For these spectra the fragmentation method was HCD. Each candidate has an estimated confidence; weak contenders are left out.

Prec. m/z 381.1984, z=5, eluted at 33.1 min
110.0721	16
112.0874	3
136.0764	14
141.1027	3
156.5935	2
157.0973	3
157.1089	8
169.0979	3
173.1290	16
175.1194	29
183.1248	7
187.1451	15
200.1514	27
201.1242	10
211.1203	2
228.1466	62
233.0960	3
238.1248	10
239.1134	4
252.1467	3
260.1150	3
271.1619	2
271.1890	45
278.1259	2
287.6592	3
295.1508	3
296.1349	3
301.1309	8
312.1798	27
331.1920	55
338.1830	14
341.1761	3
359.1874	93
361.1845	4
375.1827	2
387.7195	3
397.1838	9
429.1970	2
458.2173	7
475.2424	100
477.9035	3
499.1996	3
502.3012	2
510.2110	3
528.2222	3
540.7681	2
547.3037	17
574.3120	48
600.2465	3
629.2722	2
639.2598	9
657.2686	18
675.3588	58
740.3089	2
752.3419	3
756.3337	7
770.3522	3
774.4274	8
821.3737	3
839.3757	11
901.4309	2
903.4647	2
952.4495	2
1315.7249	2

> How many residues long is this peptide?
A total of 16 residues.

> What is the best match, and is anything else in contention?
RAMLGTHTMEVTVYHR
P(correct): 0.99
Next best: none

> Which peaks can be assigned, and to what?
y1 175.1194 | y2 312.1798 | y2++ 156.5935 | y3 475.2424 | y3++ 238.1248 | y4 574.3120 | y4++ 287.6592 | y5 675.3588 | y5++ 338.1830 | y6 774.4274 | y6++ 387.7195 | y7 903.4647 | b2 228.1466 | b3 359.1874 | y1-H2O 157.1089 | y2-NH3 295.1508 | y3-NH3 458.2173 | b2-NH3 211.1203 | b3-H2O 341.1761 | a2 200.1514 | a3 331.1920 | int VT-CO 173.1290 | int VT 201.1242 | int TM 233.0960 | int TH 239.1134 | int GTH-H2O 278.1259 | int GTH 296.1349 | int YH 301.1309 | int GTHT 397.1838 | int HTME 499.1996 | imm(H) 110.0721 | imm(R-NH3) 112.0874 | imm(Y) 136.0764

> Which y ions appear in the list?
y1, y2, y3, y4, y5, y6 and y7.